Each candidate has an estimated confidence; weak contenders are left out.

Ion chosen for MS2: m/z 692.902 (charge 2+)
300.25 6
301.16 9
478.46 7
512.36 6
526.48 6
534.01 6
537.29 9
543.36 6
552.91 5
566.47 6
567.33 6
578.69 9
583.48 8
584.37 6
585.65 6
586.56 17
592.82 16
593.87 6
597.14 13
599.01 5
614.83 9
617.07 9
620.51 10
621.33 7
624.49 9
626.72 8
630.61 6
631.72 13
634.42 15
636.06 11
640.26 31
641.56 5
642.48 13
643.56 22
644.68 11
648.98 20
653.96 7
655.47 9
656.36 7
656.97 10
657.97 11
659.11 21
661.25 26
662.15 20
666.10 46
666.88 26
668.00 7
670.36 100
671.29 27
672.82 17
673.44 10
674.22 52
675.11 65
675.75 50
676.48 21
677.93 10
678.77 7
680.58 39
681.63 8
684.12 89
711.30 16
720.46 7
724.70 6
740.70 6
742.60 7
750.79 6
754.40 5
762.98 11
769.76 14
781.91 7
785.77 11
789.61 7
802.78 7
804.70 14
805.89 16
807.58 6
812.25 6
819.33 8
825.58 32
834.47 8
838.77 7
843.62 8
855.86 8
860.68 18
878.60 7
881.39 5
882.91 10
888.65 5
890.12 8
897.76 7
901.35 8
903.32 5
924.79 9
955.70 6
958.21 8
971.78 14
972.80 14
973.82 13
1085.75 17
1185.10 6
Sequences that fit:
1. VTVIFNQGPKPGK 99%
PTMs: none
Explained intensity: 19%
Neutral mass: 1383.789 Da
Assignments:
- 300.25: b3
- 301.16: y3
- 526.48: y5
- 583.48: y6
- 592.82: y11^2
- 643.56: y12^2
- 674.22: b6
- 684.12: precursor-H2O^2
- 711.30: y7
- 825.58: y8
- 1085.75: y10

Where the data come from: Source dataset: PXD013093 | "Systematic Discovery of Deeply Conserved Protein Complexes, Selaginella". Origin (species): Selaginella moellendorffii. The sample: run type: fraction series; material: green tissue; extract: native protein extract, size exclusion chromatography; fraction: SEC fraction 03. The proteins had been digested by trypsin. Data were collected on Orbitrap Fusion Lumos. Fragment m/z values are accurate only to about 0.5.